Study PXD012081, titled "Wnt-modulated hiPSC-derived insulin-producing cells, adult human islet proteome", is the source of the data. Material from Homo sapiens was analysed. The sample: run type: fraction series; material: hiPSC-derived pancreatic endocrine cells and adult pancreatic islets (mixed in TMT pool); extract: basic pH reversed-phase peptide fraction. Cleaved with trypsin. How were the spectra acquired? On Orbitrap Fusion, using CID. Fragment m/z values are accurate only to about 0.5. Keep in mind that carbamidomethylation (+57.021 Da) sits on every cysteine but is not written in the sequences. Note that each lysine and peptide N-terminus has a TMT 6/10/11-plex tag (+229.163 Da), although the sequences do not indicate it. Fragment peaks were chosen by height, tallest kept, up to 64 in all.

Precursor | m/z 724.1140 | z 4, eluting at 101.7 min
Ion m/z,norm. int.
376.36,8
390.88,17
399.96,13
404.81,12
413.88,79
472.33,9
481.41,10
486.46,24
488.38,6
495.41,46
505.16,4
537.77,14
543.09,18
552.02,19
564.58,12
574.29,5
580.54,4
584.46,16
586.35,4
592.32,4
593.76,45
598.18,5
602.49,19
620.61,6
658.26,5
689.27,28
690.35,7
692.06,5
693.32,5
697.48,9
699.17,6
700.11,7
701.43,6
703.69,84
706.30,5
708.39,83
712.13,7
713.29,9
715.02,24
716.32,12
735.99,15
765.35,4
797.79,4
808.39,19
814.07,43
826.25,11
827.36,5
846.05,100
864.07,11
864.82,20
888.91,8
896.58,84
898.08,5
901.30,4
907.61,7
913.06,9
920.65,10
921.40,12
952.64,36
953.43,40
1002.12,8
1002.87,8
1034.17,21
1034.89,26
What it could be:
1. ICAN(deam)HYITPMM(ox)ELKPNAGSDR, probability 50%
2. ICAN(deam)HYITPM(ox)MELKPNAGSDR, probability 45%
The site of the modification is ambiguous.
From protein: Ran-specific GTPase-activating protein (RANBP1, P43487); Protein positions: 98-118; Precursor neutral mass: 2892.427 Da
Peak assignments (top candidate):
* 413.88 = b5++
* 495.41 = b6++
* 505.16 = y5
* 552.02 = b7++
* 564.58 = y13+++
* 574.29 = b3
* 602.49 = b8++
* 689.27 = b4
* 690.35 = b4 M+1
* 716.32 = y7
* 735.99 = y17+++
* 808.39 = b5-H2O
* 826.25 = b5
* 827.36 = b5 M+1
* 846.05 = y13++
* 896.58 = y14++
* 953.43 = y15++
* 1034.89 = y16++